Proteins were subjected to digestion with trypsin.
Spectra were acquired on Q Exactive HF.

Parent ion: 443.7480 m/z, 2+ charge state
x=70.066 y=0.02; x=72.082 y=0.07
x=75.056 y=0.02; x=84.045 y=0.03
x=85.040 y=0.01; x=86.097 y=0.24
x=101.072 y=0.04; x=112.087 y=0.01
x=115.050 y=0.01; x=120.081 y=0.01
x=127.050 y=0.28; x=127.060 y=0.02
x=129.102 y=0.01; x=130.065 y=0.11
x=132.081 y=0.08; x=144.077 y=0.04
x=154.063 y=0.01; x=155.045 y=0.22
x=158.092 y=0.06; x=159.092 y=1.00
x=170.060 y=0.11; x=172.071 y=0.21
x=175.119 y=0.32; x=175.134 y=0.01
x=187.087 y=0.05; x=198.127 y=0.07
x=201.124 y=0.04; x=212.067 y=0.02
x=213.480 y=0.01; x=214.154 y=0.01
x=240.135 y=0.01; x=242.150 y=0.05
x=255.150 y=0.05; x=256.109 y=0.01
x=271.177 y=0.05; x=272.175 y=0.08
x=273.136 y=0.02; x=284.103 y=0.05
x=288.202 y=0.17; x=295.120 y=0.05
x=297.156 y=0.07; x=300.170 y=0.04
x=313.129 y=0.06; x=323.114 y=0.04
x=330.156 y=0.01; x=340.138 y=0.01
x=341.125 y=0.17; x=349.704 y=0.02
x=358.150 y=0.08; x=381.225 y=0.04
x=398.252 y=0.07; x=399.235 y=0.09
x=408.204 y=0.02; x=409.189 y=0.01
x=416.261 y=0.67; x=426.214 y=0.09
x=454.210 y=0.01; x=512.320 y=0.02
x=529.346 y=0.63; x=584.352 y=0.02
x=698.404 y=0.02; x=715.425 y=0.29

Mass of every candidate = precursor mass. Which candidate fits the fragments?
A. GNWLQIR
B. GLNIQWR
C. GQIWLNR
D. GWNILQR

It is A, GNWLQIR.

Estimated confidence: very strong
Peak assignments: imm(Q-NH3) at 84.045 | imm(L/I) at 86.097 | imm(Q) at 101.072 | imm(R-NH3) at 112.087 | a2 at 144.077 | b2-H2O at 154.063 | b2-NH3 at 155.045 | y1-NH3 at 158.092 | imm(W) at 159.092 | b2 at 172.071 | y1 at 175.119 | int LQ-CO at 214.154 | int LQ at 242.150 | y2-NH3 at 271.177 | int WL-CO at 272.175 | y2 at 288.202 | int WL at 300.170 | a3 at 330.156 | b3-H2O at 340.138 | b3-NH3 at 341.125 | y5-NH3 2+ at 349.704 | b3 at 358.150 | y3-H2O at 398.252 | y3-NH3 at 399.235 | y3 at 416.261 | b4-NH3 at 454.210 | y4-NH3 at 512.320 | y4 at 529.346 | y5-NH3 at 698.404 | y5 at 715.425